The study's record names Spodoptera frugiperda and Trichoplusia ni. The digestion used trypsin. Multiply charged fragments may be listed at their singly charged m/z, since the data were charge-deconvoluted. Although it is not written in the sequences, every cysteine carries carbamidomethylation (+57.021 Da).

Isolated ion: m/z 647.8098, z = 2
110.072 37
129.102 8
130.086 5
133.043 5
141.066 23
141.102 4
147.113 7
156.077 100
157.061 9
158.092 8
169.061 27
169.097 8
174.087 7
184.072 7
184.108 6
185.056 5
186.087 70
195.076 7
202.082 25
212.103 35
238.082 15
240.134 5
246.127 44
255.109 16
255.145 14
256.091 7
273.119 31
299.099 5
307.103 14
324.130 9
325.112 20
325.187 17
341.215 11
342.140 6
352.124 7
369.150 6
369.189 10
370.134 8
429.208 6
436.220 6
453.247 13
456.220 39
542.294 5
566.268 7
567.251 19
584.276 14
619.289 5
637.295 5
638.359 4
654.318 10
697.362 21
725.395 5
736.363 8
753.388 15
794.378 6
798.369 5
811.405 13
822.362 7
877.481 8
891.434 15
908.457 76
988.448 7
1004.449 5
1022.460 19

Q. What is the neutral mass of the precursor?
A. Applying (m/z − 1.00728) × 2 yields 1293.605 Da.

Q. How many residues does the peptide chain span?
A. 12 residues long.

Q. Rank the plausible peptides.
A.
  ANSNPNLQSNVH (confident, 99%)

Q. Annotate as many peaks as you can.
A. 156.08 y1 +H; 255.15 y2 +V; 369.19 y3 +N; 456.22 y4 +S; 584.28 y5 +Q; 697.36 y6 +L; 811.41 y7 +N; 908.46 y8 +P; 186.09 b2 +AN; 273.12 b3 +S; 566.27 y5-H2O; 567.25 y5-NH3; 794.38 y7-NH3; 891.43 y8-NH3; 169.06 b2-NH3; 255.11 b3-H2O; 256.09 b3-NH3; 369.15 b4-H2O; 370.13 b4-NH3; 1022.46 b10-H2O; 158.09 a2; 174.09 int. NS-CO; 184.07 int. NS-H2O; 184.11 int. NP-CO; 202.08 int. NS; 212.10 int. NP; 325.19 int. PNL; 429.21 int. QSNV; 453.25 int. PNLQ; 654.32 int. PNLQSN; 110.07 imm H

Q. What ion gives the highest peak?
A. What appears at m/z 156.077 is y1, namely the last residue (H), charge 1+.

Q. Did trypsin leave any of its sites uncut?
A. None present.

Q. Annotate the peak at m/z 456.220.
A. The peak at m/z 456.220 is y4: the last 4 residues (SNVH), charge 1+.